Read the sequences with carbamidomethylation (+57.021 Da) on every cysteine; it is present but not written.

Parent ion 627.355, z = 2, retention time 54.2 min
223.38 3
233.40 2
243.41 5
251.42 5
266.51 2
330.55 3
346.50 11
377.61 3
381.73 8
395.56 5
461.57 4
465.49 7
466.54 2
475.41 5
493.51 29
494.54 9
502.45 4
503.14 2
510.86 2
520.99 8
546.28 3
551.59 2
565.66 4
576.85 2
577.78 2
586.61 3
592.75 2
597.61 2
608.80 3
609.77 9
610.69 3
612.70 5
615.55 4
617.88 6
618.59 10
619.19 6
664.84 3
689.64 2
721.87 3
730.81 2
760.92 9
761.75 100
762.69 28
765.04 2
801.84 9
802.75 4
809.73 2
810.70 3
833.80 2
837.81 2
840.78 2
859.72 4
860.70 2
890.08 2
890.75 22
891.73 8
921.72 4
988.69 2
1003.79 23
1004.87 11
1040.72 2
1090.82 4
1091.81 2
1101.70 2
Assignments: 266.51 -> y2 +LK[Label:13C(6)], 395.56 -> y3 +E, 494.54 -> y4 +V, 565.66 -> y5 +A, 761.75 -> y7 +PV, 890.75 -> y8 +E, 1003.79 -> y9 +L, 1090.82 -> y10 +S, 251.42 -> b2 +YS, 493.51 -> b4 +LE, 689.64 -> b6 +PV, 859.72 -> b8 +AV, 988.69 -> b9 +E, 1101.70 -> b10 +L, 233.40 -> b2-H2O, 346.50 -> b3-H2O, 475.41 -> b4-H2O, 223.38 -> a2, 465.49 -> a4, 618.59 -> p-H2O 2+, 762.69 -> y7 isotope, 860.70 -> b8 isotope, 891.73 -> y8 isotope, 1004.87 -> y9 isotope, 1091.81 -> y10 isotope
Ranking:
  YSLEPVAVELK[Label:13C(6)] | high
Chemical formula: C52[13C]6H94N12O18
Matched intensity: 67%
Cleavages seen: 9 of 10
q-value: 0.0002
From protein: Phosphoglycerate kinase 1 (PGK1, P00558)
Protein positions: 76-86
Taxon: Homo sapiens
Observed mass: 1252.695 Da
Order not shown by the fragments: P5-V6

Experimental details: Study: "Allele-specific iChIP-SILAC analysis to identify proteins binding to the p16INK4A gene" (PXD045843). Species: Homo sapiens. Conditions of this sample: strain: HCT116; material: cells; treatment: anti-FLAG immunoprecipitation (iChIP of p16INK4A locus). The digestion used trypsin. The instrument in this experiment was LTQ Orbitrap Velos; ions were fragmented by CID. Low-resolution MS/MS; allow 0.5 m/z on fragment masses.